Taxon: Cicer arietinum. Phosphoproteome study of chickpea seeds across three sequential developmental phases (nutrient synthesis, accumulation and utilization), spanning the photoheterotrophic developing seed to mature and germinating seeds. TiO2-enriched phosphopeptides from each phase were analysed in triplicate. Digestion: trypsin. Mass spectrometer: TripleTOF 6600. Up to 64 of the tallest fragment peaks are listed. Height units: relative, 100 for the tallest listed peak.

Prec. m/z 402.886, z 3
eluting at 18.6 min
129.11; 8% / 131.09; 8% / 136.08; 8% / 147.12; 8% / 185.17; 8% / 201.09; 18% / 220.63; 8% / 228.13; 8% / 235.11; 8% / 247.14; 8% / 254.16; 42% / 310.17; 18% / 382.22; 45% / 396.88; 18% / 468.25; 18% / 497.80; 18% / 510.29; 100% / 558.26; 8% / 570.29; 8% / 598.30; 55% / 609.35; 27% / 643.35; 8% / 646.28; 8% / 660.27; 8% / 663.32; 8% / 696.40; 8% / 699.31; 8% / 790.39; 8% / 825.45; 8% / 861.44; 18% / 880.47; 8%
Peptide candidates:
1) RPQESVSLYK: firm, 99%
Modifications: none | Share of listed intensity explained: 63% | Bond coverage: 7 of 9 | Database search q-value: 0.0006 | Source protein: Ubiquitin carboxyl-terminal hydrolase (LOC101489339, A0A1S2XD06) | Position in protein: 714-723 | Neutral mass: 1205.636 Da | Residues the ladder does not order: R1-P2, S7-L8
Ions assigned: {"immonium Y": 136.08, "y(1)": 147.12, "b(2)": 254.16, "y(2)": 310.17, "b(3)": 382.22, "prec-H2O³⁺": 396.88, "y(8)-H2O²⁺": 468.25, "y(4)": 510.29, "b(5)": 598.30, "y(6)": 696.40, "y(7)": 825.45, "b(8)-NH3": 880.47}